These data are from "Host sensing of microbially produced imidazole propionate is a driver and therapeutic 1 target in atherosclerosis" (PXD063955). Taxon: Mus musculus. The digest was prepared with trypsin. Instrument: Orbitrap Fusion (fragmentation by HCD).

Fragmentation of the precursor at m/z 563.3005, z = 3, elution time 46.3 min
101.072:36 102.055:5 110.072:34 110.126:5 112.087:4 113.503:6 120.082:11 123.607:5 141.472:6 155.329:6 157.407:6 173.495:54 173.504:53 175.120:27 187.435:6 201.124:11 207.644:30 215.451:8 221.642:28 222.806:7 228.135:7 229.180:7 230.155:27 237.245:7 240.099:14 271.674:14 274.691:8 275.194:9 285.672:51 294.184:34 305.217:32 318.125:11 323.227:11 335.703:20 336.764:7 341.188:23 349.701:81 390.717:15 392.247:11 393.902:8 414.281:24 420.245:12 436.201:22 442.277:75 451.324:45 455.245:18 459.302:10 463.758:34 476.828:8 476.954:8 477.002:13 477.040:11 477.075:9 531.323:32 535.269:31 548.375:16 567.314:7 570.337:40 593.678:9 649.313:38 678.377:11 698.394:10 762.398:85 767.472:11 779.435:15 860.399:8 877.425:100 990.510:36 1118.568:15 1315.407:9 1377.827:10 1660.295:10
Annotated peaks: 175.120: y1 +R, 436.201: y3 +TC[+57.0215], 535.269: y4 +V, 649.313: y5 +N, 762.398: y6 +L, 877.425: y7 +D, 990.510: y8 +I, 1118.568: y9 +Q, 442.277: b1 +[+304.2071]-H, 221.642: b1^2+, 570.337: b2 +Q, 285.672: b2^2+, 698.394: b3 +Q, 349.701: b3^2+, 463.758: b5^2+ +ID, 318.125: y2-NH3, 860.399: y7-NH3, 341.188: b3-NH3^2+, 455.245: b5-NH3^2+, 414.281: a1, 201.124: internal-VT, 228.135: internal-LN, 101.072: immonium Q, 110.072: immonium H, 112.087: immonium R-NH3, 305.217: tag ion
Possible peptides:
1. [+304.2071]-HQQIDLNVTC[+57.0215]R [0.99]
Molecular formula: C64[13C]7H119N21[15N]2O22S | Explained intensity: 58% | Cleavages seen: 9 of 10 | Source protein: CD44 antigen (Cd44, P15379) | Protein positions: 21-31 | Protein's organism: Mus musculus | Precursor neutral mass: 1686.880 Da | Stretches of unproven order: T9-C10